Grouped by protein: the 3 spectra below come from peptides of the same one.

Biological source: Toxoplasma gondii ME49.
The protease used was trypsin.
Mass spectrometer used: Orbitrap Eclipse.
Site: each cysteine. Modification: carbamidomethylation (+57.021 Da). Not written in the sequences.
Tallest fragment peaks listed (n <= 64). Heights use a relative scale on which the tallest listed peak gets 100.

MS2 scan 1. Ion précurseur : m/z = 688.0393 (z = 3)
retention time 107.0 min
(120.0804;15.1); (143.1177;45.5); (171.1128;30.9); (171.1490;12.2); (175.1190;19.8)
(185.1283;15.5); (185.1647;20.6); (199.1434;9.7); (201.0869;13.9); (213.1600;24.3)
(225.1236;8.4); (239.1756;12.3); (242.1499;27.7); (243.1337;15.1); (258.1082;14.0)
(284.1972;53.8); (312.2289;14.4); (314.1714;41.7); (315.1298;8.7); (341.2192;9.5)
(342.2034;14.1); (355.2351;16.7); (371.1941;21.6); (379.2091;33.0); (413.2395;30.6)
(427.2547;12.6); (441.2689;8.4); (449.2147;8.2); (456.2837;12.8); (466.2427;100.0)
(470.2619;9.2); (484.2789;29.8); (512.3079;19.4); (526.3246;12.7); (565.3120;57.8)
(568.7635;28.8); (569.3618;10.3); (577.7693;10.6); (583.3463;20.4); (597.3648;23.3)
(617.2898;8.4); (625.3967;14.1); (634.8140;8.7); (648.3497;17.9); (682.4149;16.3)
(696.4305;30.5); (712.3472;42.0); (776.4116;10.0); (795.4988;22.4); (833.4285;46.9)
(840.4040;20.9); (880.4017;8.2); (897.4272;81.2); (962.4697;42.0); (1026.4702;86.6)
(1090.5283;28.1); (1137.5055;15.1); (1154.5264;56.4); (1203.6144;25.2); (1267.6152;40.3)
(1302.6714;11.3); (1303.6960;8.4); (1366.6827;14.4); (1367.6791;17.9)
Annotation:
466.2427 y4
1026.4702 y9
897.4272 y8
565.3120 y5
1154.5264 y10
284.1972 b3
833.4285 y8-CH4SO
143.1177 a2
712.3472 y6
962.4697 y9-CH4SO
314.1714 int LAE
1267.6152 y11
379.2091 y3
171.1128 b2
413.2395 int AEIV
696.4305 b7
484.2789 b5
568.7635 y10-H2O^2
1090.5283 y10-CH4SO
242.1499 int LQ
1203.6144 y11-CH4SO
213.1600 int IV
597.3648 b6
795.4988 b8
371.1941 int LQE
840.4040 y7
185.1647 int IV-CO
175.1190 y1
648.3497 y6-CH4SO
1367.6791 y12 13C
355.2351 b4
185.1283 int LA
1137.5055 y10-NH3
120.0804 imm. F
243.1337 int EI
312.2289 int IVV
1366.6827 y12
342.2034 int EIV
258.1082 int QE
201.0869 int AE
456.2837 a5
427.2547 int LLAE
171.1490 int VV-CO
577.7693 y10^2
776.4116 y7-CH4SO
199.1434 int VV
341.2192 int VLQ
470.2619 int VLQE
315.1298 int QEG
441.2689 int EIVV
225.1236 int EI-H2O
880.4017 y8-NH3
449.2147 y8^2
Leading candidate: GLLAEIVVLQEGQM(ox)VSGFR
Confidence: 99%
Lower-ranked matches: none found

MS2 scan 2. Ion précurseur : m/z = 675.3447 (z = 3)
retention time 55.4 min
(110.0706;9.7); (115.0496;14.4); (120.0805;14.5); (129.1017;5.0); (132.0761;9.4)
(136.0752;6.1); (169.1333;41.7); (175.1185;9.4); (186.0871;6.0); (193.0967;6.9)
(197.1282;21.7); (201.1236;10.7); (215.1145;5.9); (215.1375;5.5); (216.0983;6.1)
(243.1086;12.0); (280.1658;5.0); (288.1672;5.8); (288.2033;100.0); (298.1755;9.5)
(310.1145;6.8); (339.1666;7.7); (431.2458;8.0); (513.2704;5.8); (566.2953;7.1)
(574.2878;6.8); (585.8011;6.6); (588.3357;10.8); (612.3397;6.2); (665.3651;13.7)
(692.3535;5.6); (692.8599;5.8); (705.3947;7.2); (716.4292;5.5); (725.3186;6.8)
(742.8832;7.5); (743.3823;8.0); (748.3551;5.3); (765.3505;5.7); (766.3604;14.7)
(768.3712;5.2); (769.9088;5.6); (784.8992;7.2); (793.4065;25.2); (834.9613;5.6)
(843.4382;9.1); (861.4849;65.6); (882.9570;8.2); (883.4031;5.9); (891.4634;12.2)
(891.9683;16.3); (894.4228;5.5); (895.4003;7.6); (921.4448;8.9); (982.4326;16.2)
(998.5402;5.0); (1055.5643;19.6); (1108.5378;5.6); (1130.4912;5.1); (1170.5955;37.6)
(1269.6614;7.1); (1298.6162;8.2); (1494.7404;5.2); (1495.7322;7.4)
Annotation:
288.2033 y2
861.4849 y7
169.1333 int PV-CO
1170.5955 y10
793.4065 y14^2
197.1282 int PV
1055.5643 y9
891.9683 y16^2 13C
115.0496 b2
665.3651 y5
891.4634 y16^2
243.1086 b3
201.1236 int VT
110.0706 imm. H
298.1755 int PVT
175.1185 y1
882.9570 y16-NH3^2
431.2458 y7^2
743.3823 y13^2 13C
742.8832 y13^2
784.8992 y14-NH3^2
566.2953 y4
1269.6614 y11
574.2878 int PVVYD
310.1145 int DGH
585.8011 y10^2
612.3397 int PVTTNV
216.0983 int TN
136.0752 imm. Y
186.0871 int GQ
215.1145 a3
692.8599 y12^2 13C
513.2704 int PVTTN
692.3535 y12^2
280.1658 int PVT-H2O
998.5402 y8
Leading candidate: GGQPVTTNVDGHPVVYDIR
Confidence: 99%
Lower-ranked matches: none found

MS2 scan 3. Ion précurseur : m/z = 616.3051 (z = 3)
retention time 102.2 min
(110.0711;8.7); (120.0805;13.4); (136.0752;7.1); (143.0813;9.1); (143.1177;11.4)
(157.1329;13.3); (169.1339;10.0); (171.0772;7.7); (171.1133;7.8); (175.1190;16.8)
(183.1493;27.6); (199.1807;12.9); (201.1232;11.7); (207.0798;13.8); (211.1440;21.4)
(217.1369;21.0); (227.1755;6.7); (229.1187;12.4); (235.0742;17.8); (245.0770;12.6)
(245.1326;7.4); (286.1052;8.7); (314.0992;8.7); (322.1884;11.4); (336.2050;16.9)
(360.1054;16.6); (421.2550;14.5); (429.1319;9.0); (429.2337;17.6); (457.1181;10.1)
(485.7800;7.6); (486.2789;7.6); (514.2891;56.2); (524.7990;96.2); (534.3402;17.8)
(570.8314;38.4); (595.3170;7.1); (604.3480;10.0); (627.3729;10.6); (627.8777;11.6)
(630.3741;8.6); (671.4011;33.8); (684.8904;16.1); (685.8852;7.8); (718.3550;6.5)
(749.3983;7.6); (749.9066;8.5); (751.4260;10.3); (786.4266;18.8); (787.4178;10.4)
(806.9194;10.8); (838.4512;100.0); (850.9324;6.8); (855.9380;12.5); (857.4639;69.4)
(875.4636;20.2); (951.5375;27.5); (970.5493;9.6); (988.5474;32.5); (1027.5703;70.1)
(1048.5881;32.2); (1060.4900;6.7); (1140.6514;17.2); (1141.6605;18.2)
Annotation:
1027.5703 y9
857.4639 y7
514.2891 y9^2
570.8314 y10^2
671.4011 y5
786.4266 y6
1141.6605 y10 13C
235.0742 b2
534.3402 y4
429.2337 y7^2
1140.6514 y10
336.2050 y5^2
175.1190 y1
360.1054 int DED
684.8904 y12^2
421.2550 y3
207.0798 a2
120.0805 imm. F
199.1807 int LL-CO
245.0770 int DE
229.1187 int DL
201.1232 int DL-CO
627.8777 y11^2 13C
143.1177 int LG-CO
322.1884 y2
806.9194 y14^2
627.3729 y11^2
970.5493 y8
110.0711 imm. H
286.1052 b3-CH4SO
749.9066 y13^2 13C
171.1133 int LG
171.0772 b2-CH4SO
486.2789 y8^2 13C
749.3983 y13^2
485.7800 y8^2
227.1755 int LL
Leading candidate: M(ox)SDEDLLGIADHLVFR
Confidence: 99%
Lower-ranked matches: none found

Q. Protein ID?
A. Rhoptry neck protein RON8 (RON8, S8F1T4).